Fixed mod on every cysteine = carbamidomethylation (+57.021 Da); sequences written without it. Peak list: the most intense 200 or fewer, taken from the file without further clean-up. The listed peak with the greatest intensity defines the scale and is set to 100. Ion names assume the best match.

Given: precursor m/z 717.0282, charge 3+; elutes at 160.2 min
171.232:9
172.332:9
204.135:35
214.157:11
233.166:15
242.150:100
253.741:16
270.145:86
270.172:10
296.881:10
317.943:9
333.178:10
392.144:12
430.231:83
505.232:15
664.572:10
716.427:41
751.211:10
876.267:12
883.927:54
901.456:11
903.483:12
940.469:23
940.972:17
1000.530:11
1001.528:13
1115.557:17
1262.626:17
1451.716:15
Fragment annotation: 204.135 y2 +GK, 333.178 y3 +E, 430.231 y4 +P, 901.456 y8, 1000.530 y9 +V, 1115.557 y10 +D, 1262.626 y11 +F, 883.927 y15^2, 940.469 y16^2 +L, 270.145 b3 +(ac)-AGV, 242.150 a3, 392.144 internal FED, 505.232 internal LFED, 940.972 y16^2 13C, 1001.528 y9 13C
Candidate sequences:
1. (ac)-AGVLFEDIFDVKDIDPEGK - confident, 99%
Chemical formula: C98H149N21O33
Monoisotopic mass: 2148.0627 Da
Share of listed intensity explained: 73%
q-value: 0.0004
From protein: DNA-directed RNA polymerases I, II, and III subunit RPABC3 (NEMVEDRAFT_v1g237030, A7S8M4)
Protein positions: 2-20
Order not shown by the fragments: A1-V3, F5-I8, K12-D15, G18-K19

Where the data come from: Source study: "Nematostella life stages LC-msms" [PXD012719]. Origin (species): Nematostella vectensis. The protease used was trypsin. The instrument in this experiment was Q Exactive; ions were fragmented by HCD.